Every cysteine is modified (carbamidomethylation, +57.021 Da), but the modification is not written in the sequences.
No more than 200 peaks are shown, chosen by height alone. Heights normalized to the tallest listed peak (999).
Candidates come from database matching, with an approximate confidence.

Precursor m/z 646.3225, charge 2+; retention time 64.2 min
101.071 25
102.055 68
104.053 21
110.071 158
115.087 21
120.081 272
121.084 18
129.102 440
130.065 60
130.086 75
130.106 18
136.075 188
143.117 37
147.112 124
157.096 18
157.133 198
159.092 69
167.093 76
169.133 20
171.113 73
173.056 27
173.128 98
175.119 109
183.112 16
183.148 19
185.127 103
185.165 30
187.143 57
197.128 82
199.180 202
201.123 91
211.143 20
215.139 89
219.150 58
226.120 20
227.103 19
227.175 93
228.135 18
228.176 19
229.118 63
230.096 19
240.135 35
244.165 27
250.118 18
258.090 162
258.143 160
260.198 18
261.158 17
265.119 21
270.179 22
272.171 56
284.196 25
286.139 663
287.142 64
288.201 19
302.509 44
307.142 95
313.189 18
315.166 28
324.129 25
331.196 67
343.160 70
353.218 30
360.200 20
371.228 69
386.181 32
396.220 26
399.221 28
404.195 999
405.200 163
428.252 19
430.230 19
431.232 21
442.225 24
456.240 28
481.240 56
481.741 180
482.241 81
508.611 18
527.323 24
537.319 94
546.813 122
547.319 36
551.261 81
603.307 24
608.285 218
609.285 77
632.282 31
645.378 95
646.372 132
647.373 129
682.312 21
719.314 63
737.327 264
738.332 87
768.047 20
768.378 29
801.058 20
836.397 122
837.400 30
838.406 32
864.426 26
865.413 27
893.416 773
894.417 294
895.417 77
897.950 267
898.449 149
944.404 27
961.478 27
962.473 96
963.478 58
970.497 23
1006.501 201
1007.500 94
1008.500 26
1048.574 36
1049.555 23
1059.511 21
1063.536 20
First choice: GDIIGVEGFPCK - almost certain, 99%
Calculated monoisotopic mass: 1290.6278 Da; Error: +2.0 ppm; Explained intensity: 62%; Bonds covered: 10 of 11; Source protein: Lysine--tRNA ligase (100114247, A0A7M7IQY8); Residues: 195-206; Neutral mass: 1290.630 Da; Residues whose order the peaks leave open: G1-D2
Ions assigned: y1 = 147.112, y2 = 307.142, y3 = 404.195, y4 = 551.261, y5 = 608.285, y6 = 737.327, y7 = 836.397, y8 = 893.416, y9 = 1006.501, b2 = 173.056, b3 = 286.139, b4 = 399.221, b5 = 456.240, y1-H2O = 129.102, y1-NH3 = 130.086, y3-H2O = 386.181, y6-H2O = 719.314, a3 = 258.143, a4 = 371.228, a5 = 428.252, IG-CO internal = 143.117, GV internal = 157.096, IG internal = 171.113, II-CO internal = 199.180, DI-CO internal = 201.123, II internal = 227.175, DI internal = 229.118, PC-CO internal = 230.096, PC internal = 258.090, IGV internal = 270.179, IIG internal = 284.196, GVEG internal = 343.160, imm E = 102.055, imm F = 120.081, imm F M+1 = 121.084, y1-H2O M+1 = 130.106, II internal M+1 = 228.176, b3 M+1 = 287.142, y3 M+1 = 405.200, y5 M+1 = 609.285, y6 M+1 = 738.332, y7 M+1 = 837.400, y7 M+2 = 838.406, y8 M+1 = 894.417, y8 M+2 = 895.417, y9 M+1 = 1007.500, y9 M+2 = 1008.500

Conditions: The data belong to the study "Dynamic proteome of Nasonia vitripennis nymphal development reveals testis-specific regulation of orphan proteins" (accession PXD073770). Sample source (organism): Nasonia vitripennis. Protein digestion was performed with trypsin. Spectra from Q Exactive HF.